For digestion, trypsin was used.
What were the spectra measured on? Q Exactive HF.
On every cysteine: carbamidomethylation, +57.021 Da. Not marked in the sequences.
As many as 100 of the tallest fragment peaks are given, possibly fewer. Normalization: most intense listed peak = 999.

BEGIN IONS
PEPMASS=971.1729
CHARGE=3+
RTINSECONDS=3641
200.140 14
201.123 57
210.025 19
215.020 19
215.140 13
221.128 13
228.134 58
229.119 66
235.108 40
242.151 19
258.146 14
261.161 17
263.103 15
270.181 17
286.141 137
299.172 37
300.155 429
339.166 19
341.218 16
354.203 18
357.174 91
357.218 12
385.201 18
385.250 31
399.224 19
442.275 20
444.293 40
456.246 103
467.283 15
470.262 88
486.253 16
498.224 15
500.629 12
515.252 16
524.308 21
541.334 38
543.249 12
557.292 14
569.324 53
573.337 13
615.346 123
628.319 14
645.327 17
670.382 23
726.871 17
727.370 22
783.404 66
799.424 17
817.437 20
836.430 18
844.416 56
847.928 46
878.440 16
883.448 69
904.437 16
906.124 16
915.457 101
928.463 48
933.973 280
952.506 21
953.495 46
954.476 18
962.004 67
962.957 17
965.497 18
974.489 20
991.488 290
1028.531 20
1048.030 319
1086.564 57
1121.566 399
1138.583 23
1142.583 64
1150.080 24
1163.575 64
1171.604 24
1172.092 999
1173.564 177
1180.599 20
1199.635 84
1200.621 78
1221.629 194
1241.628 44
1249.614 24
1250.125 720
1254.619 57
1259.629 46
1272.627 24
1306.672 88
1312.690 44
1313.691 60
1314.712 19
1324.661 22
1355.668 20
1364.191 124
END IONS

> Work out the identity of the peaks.
y20 2+ 1172.092, y22 2+ 1250.125, b3 300.155, y19 2+ 1121.566, y18 2+ 1048.030, y17 2+ 991.488, y16 2+ 933.973, y21 2+ 1221.629, int. DLG 286.141, y24 2+ 1364.191, y23 2+ 1306.672, b5 470.262, b12-H2O 1199.635, y15 2+ 883.448, int. LD 229.119, y13 2+ 783.404, y20-NH3 2+ 1163.575, int. VT 201.123, b6 569.324, y14 2+ 847.928, y22-NH3 2+ 1241.628, y4 444.293, a6 541.334, y11-NH3 1272.627, b7 670.382, y12 2+ iso1 727.370, y24-NH3 2+ 1355.668, b8 817.437, int. LDLG 399.224, precursor-NH3 3+ 965.497, y12 2+ 726.871, int. LGV 270.181, int. FL 261.161, y11 2+ 645.327, b8-H2O 799.424, int. GVT 258.146, y5 573.337

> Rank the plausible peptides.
{"ALDLGVTFLDTAEIYGPYRNEELVGR": 0.90}

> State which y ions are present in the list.
y4, y5, y11, y12, y13, y14, y15, y16, y17, y18, y19, y20, y21, y22, y23 and y24.